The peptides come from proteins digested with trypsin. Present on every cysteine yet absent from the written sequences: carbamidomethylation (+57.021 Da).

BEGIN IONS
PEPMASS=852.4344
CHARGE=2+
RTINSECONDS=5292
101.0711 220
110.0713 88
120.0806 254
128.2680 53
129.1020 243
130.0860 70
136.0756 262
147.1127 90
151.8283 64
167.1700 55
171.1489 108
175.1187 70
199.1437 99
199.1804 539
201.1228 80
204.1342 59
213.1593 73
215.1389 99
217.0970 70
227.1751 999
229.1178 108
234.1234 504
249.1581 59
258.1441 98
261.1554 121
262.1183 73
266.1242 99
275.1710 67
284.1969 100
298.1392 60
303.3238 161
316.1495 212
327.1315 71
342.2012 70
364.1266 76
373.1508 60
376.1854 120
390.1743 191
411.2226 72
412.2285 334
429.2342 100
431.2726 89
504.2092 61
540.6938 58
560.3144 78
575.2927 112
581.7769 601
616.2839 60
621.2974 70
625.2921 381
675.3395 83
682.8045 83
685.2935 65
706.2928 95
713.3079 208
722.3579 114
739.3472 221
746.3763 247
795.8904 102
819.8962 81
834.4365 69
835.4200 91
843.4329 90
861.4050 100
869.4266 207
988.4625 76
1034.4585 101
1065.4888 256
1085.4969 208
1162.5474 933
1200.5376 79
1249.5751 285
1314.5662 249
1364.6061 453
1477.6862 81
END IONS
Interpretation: ILIDSPGFDADEQRK - high
PTMs: none | Explained intensity: 58% | Observed mass: 1702.854 Da | Residues whose order the peaks leave open: G7-F8, Q13-R14
Explained peaks: y1 = 147.1127, y3 = 431.2726, y4 = 560.3144, y5 = 675.3395, y6 = 746.3763, y7 = 861.4050, y9 = 1065.4888, y10 = 1162.5474, y10^2 = 581.7769, y11 = 1249.5751, y11^2 = 625.2921, y12 = 1364.6061, y12^2 = 682.8045, y13 = 1477.6862, y13^2 = 739.3472, y14^2 = 795.8904, b2 = 227.1751, y1-18 = 129.1020, y1-17 = 130.0860, y11-18^2 = 616.2839, a2 = 199.1804, p-18^2 = 843.4329, internal ID-28 = 201.1228, internal ID = 229.1178, internal IDS-18 = 298.1392, internal IDS = 316.1495, internal LID = 342.2012, internal LIDS = 429.2342, Imm-Q = 101.0711, Imm-F = 120.0806